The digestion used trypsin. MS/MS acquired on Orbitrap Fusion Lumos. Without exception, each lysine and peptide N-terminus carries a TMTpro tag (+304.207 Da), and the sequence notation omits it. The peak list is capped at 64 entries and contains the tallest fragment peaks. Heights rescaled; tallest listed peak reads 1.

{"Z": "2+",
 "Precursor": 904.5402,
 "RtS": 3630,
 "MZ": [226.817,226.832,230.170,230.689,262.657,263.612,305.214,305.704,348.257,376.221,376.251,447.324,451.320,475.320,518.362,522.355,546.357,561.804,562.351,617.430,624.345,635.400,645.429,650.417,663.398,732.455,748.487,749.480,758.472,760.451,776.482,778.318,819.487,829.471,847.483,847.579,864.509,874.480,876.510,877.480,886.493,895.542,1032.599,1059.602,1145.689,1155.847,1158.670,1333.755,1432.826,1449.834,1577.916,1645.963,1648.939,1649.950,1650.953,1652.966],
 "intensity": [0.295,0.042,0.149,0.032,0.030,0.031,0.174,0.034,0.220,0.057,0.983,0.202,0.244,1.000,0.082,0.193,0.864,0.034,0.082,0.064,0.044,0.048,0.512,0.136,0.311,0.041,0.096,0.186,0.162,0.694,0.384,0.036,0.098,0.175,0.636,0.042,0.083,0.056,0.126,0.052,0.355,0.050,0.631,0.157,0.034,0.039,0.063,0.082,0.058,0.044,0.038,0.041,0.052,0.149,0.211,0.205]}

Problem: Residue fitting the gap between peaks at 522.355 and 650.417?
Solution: Gap: 128.062 | Match: glutamine (Q) | Residue mass: 128.059

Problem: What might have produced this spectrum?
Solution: AVSTLPADVQAK - firm

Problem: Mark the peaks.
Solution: 475.320 -> b2, 376.251 -> b1, 847.483 -> y5-NH3, 1032.599 -> y7, 776.482 -> b5, 663.398 -> b4, 451.320 -> y1, 348.257 -> a1, 447.324 -> a2, 522.355 -> y2, 749.480 -> y4, 305.214 -> intact tag, 758.472 -> b5-H2O, 1059.602 -> b8, 650.417 -> y3, 748.487 -> a5, 864.509 -> y5, 562.351 -> b3, 1333.755 -> y10, 1158.670 -> b9, 1432.826 -> y11, 895.542 -> precursor-H2O 2+, 635.400 -> a4, 732.455 -> y4-NH3, 1145.689 -> y8

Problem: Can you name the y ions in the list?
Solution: y1, y2, y3, y4, y5, y7, y8, y10 and y11.

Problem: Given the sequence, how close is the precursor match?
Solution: Theoretical m/z 904.5423; mass error -2.3 ppm.

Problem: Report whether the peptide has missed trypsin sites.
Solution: There are none.